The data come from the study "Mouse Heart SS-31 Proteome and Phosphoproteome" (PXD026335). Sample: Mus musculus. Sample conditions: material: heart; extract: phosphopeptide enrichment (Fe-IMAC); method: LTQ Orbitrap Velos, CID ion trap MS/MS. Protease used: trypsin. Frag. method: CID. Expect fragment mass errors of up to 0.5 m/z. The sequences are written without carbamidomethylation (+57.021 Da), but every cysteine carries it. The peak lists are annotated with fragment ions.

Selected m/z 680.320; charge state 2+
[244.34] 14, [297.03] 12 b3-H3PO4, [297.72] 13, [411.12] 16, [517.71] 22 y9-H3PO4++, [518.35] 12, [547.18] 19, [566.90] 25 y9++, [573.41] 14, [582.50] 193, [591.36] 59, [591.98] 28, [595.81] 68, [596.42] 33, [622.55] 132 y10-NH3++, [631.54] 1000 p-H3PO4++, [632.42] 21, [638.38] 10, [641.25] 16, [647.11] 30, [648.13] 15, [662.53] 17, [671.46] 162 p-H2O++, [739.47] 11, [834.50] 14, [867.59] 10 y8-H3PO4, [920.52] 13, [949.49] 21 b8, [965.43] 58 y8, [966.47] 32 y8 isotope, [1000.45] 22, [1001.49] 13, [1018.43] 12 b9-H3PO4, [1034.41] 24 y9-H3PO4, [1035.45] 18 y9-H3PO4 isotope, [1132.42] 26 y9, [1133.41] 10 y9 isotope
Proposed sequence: VKS(+79.97)PETVKS(+79.97)PK
ID confidence: almost certain
Monoisotopic mass: 1358.6248 Da
Explained intensity: 71%
Residues the ladder does not order: V1-K2, P4-K8, S9-K11